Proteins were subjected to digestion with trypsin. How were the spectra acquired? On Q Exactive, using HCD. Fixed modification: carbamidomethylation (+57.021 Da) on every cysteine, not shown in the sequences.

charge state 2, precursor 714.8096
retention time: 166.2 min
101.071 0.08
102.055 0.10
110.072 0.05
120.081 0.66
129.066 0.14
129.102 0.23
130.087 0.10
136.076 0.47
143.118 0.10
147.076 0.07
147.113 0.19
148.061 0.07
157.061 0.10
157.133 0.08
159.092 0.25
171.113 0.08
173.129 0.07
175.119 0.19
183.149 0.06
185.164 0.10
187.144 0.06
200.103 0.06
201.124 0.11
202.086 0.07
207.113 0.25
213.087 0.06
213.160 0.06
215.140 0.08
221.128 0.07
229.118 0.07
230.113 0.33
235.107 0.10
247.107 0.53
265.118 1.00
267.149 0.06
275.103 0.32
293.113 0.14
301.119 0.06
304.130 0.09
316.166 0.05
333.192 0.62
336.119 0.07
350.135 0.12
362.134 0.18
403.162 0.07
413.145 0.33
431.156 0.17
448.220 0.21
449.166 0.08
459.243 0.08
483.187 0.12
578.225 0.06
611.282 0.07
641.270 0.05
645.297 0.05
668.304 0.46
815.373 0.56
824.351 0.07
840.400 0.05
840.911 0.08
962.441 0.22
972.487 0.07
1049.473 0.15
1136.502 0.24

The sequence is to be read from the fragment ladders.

The neutral mass calculated from the precursor m/z 714.8096 and charge 2+ is 1427.605 Da.

Starting from water plus a proton (19.018), the y series reads from the C-terminus:
y1 147.113: +128.095 = K
y2 333.192: +186.079 = W
y3 448.220: +115.028 = D
y4 611.282: +163.062 = Y
y5 668.304: +57.022 = G
y6 815.373: +147.069 = F
y7 962.441: +147.068 = F
y8 1049.473: +87.032 = S
y9 1136.502: +87.029 = S
Whole peptide (MH+) minus the last y ion: 292.11 = a mass that would fit E + Y

The steps fix {292.11}SSFFGYDWK, where a mass stands for residues that they leave open.

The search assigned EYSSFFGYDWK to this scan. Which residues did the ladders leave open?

292.11 Da is EY, whose residues add up to 292.106.
The peptide's calculated mass is 1427.603 Da.

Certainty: 99%
Annotated peaks:
  102.06 a1
  120.08 immonium F
  129.10 y1-H2O
  130.09 y1-NH3
  136.08 immonium Y
  147.11 y1
  159.09 immonium W
  207.11 int. SF-CO
  235.11 int. SF
  265.12 a2
  275.10 b2-H2O
  293.11 b2
  316.17 y2-NH3
  333.19 y2
  336.12 int. GYD
  362.13 b3-H2O
  448.22 y3
  449.17 b4-H2O
  483.19 int. FGYD
  611.28 y4
  668.30 y5
  815.37 y6
  962.44 y7
  1049.47 y8
  1136.50 y9